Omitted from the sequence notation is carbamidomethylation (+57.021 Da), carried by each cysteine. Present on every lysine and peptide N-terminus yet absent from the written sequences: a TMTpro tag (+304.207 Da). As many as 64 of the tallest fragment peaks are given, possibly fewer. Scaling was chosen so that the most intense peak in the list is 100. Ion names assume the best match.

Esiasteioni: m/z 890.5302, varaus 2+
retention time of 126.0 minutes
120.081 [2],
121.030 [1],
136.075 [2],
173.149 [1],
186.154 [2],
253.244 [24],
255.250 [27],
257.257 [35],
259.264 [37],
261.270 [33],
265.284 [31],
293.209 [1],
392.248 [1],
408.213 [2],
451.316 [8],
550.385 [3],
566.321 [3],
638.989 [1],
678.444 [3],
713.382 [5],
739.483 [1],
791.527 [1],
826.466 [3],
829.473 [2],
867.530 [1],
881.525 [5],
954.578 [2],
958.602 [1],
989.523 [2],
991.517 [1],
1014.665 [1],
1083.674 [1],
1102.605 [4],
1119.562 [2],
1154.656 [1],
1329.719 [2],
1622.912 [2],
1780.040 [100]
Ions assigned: 451.316 (y(1)); 550.385 (y(2)); 678.444 (y(3)); 791.527 (y(4)); 954.578 (y(5)); 392.248 (b(1)); 566.321 (b(3)); 713.382 (b(4)); 826.466 (b(5)); 989.523 (b(6)); 1102.605 (b(7)); 1329.719 (b(9)); 881.525 (precursor-H2O(2+)); 1780.040 (precursor); 120.081 (imm. F); 136.075 (imm. Y)
Likeliest peptide: SSSFLYLQVK
Estimated confidence: probable
Modifications: only the fixed ones; Molecular formula: C71[13C]14H136N14[15N]4O22; Theoretical neutral mass: 1779.0428 Da; Share of listed intensity explained: 41%; Measured neutral mass: 1779.046 Da; Order not fixed by the main ion series: none

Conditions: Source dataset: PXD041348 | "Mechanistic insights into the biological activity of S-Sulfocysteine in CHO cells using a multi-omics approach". The sample was prepared from Cricetulus griseus. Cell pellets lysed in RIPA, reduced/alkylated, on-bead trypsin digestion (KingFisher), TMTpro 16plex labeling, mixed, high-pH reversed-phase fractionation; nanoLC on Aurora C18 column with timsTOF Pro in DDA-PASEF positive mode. Conditions of this sample: run type: fraction series; strain: CHO-K1 GS; material: cells; extract: tryptic peptides, high pH reversed-phase fraction; fraction: fraction 4. The sample was digested using trypsin. Which instrument? timsTOF Pro.